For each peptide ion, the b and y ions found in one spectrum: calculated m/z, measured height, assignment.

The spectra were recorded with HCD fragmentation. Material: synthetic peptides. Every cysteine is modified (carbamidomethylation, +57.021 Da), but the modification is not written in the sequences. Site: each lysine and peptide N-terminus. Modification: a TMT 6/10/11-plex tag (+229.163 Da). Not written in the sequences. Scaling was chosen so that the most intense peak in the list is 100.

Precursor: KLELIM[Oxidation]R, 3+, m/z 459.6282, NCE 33
175.119 51 "y1"
294.218 27 "b1++"
322.154 2 "y2"
350.760 13 "b2++"
415.281 78 "b3++"
435.238 4 "y3"
471.823 100 "b4++"
528.365 88 "b5++"
548.323 7 "y4"
587.428 2 "b1"
601.883 16 "b6++"
677.365 2 "y5"
790.449 2 "y6"
942.639 2 "b4"

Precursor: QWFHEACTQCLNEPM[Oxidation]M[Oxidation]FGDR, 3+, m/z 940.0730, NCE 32
175.119 27 "y1"
347.167 25 "y3"
358.229 20 "b1"
414.721 57 "b4++"
443.183 14 "y7++"
479.243 99 "b5++"
494.236 12 "y4"
514.761 100 "b6++"
544.308 26 "b2"
594.777 49 "b7++"
641.271 11 "y5"
645.300 11 "b8++"
691.377 60 "b3"
709.330 49 "b9++"
789.345 50 "b10++"
828.435 32 "b4"
845.887 15 "b11++"
885.359 53 "y7"
902.908 38 "b12++"
957.478 33 "b5"
967.430 30 "b13++"
1014.402 12 "y8"
1028.515 24 "b6"
1064.421 36 "y17++"
1128.445 12 "y9"
1188.546 14 "b7"

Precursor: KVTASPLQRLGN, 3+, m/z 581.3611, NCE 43
133.061 15 "y1"
190.082 7 "y2"
294.218 37 "b1++"
343.752 23 "b2++"
394.276 43 "b3++"
429.794 37 "b4++"
473.310 100 "b5++"
478.270 17 "y9++"
521.837 7 "b6++"
578.379 28 "b7++"
587.326 4 "y5"
587.428 15 "b1"
642.408 15 "b8++"
686.497 4 "b2"
700.410 7 "y6"
797.463 12 "y7"
858.581 4 "b4"
884.495 7 "y8"
945.613 7 "b5"
955.532 5 "y9"
1056.580 9 "y10"
1155.648 5 "y11"

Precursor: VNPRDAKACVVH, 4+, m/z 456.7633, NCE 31
156.077 94 "y1"
255.145 8 "y2"
329.239 2 "b1"
348.721 2 "b4++"
406.235 4 "b5++"
413.924 4 "b7+++"
437.603 14 "b8+++"
443.282 12 "b2"
490.947 42 "b9+++"
507.292 1 "y7++"
523.969 71 "b10+++"
556.992 100 "b11+++"
564.805 3 "y8++"
735.916 3 "b9++"
785.450 5 "b10++"

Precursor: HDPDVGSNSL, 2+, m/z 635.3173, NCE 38
110.071 1 "Imm-H"
132.102 7 "y1"
219.134 20 "y2"
333.177 3 "y3"
367.229 22 "b1"
397.206 20 "b5++"
425.716 37 "b6++"
469.232 8 "b7++"
482.256 100 "b2"
526.254 6 "b8++"
569.770 4 "b9++"
579.309 4 "b3"
694.336 99 "b4"
793.404 28 "b5"
850.426 23 "b6"
937.458 10 "b7"
1051.501 7 "b8"

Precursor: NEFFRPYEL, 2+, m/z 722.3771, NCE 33
132.102 4 "y1"
344.213 25 "b1"
424.208 3 "y3"
462.250 100 "b5++"
473.256 54 "b2"
510.777 4 "b6++"
521.261 35 "y4"
592.309 19 "b7++"
620.324 45 "b3"
656.830 84 "b8++"
677.362 10 "y5"
767.393 27 "b4"
824.430 11 "y6"
923.494 13 "b5"
971.499 28 "y7"
1100.541 15 "y8"

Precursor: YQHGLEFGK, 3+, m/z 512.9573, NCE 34
290.686 2 "y3++"
329.679 41 "b3++"
358.190 100 "b4++"
376.276 9 "y1"
393.234 6 "b1"
414.732 19 "b5++"
433.297 43 "y2"
479.253 25 "b6++"
508.790 1 "y7++"
521.292 36 "b2"
552.787 1 "b7++"
580.366 45 "y3"
658.351 9 "b3"
709.408 32 "y4"
715.372 8 "b4"
822.492 8 "y5"
828.457 2 "b5"
879.514 10 "y6"
957.499 2 "b6"

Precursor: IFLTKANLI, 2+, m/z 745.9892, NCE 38
343.254 74 "b1"
490.323 37 "b2"
501.331 2 "y7++"
531.360 31 "b5++"
566.878 27 "b6++"
603.407 25 "b3"
623.900 100 "b7++"
680.442 44 "b8++"
704.454 15 "b4"
787.524 14 "y5"
888.572 25 "y6"
1001.656 15 "y7"
1061.712 3 "b5"
1148.724 41 "y8"

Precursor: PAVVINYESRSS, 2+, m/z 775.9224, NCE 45
193.082 5 "y2"
349.183 11 "y3"
398.260 100 "b2"
436.215 33 "y4"
497.328 69 "b3"
565.258 3 "y5"
596.397 53 "b4"
709.481 17 "b5"
728.321 5 "y6"
823.524 19 "b6"
842.364 3 "y7"
955.448 3 "y8"
1054.516 3 "y9"
1153.585 3 "y10"
1224.622 2 "y11"

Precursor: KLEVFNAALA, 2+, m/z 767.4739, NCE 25
203.139 2 "y2"
538.349 2 "b5++"
595.371 10 "b6++"
630.889 33 "b7++"
666.408 100 "b8++"
722.950 75 "b9++"
928.623 1 "b4"
1331.809 1 "b8"